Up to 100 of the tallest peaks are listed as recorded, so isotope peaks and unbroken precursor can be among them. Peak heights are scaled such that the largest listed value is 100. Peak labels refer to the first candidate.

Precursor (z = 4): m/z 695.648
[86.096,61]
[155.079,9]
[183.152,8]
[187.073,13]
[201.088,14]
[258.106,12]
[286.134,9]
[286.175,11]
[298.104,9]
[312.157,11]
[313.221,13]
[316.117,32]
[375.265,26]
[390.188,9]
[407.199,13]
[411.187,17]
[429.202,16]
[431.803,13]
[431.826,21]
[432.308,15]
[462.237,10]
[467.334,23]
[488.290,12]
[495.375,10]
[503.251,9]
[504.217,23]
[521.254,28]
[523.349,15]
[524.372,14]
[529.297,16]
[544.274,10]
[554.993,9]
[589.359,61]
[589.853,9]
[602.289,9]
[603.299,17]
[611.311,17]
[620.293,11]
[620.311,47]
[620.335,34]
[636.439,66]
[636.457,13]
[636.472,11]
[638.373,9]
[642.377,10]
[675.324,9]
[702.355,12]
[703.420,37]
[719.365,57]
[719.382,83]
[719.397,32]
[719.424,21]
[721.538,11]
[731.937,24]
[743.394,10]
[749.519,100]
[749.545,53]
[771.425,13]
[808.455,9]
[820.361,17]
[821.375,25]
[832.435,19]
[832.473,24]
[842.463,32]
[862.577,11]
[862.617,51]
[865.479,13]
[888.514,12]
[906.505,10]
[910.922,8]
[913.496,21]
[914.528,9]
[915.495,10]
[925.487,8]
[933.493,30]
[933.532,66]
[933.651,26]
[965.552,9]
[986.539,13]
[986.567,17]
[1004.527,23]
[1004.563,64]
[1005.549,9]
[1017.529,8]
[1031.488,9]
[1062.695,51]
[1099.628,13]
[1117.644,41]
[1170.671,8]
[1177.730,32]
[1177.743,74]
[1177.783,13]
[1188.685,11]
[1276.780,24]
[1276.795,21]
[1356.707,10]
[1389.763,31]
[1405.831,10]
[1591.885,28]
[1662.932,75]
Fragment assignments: [(86.096, "immonium L/I"), (187.073, "int. EG"), (201.088, "int. AE"), (286.175, "int. LAT"), (298.104, "int. AED-H2O"), (313.221, "b3"), (316.117, "int. AED"), (375.265, "b7^2"), (390.188, "y3-NH3"), (429.202, "int. IAED"), (431.803, "b8^2"), (467.334, "b9^2"), (504.217, "y4-NH3"), (521.254, "y4"), (589.359, "b11^2"), (603.299, "y5-NH3"), (620.311, "y5"), (636.439, "b6"), (702.355, "y6-NH3"), (703.420, "b13^2"), (719.382, "y6"), (721.538, "a7"), (731.937, "b14^2"), (743.394, "y14-H2O^2"), (749.519, "b7"), (832.473, "y7"), (862.617, "b8"), (888.514, "b17^2"), (915.495, "y8-H2O"), (933.532, "y8"), (933.651, "b9"), (965.552, "b19-H2O^2"), (986.539, "y9-H2O"), (1004.563, "y9"), (1062.695, "b10"), (1099.628, "y10-H2O"), (1117.644, "y10"), (1170.671, "y11-H2O"), (1177.730, "b11"), (1188.685, "y11"), (1276.795, "b12"), (1356.707, "y13-H2O"), (1405.831, "b13"), (1591.885, "b15"), (1662.932, "b16")]
Suggested sequence: (+28.03)-AGK(+28.03)PLLIIAEDVEGEALATLVVNTMR
Posterior probability: 0.90
PTMs: dimethylation on the N-terminus and dimethylation on K3
Calculated monoisotopic mass: 2778.5565 Da
Matched intensity: 58%
Bonds covered: 18 of 25
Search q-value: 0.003
Source protein: Chaperonin GroEL (groEL, P0A6F7)
Observed mass: 2778.563 Da
Order not fixed by the main ion series: A1-K3, P4-L6, N23-R26

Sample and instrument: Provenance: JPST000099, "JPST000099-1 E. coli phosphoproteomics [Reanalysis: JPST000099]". The material is from Escherichia coli. Sample details: extract: phosphopeptide enrichment. Proteolytic enzyme: trypsin. Run on TripleTOF 5600.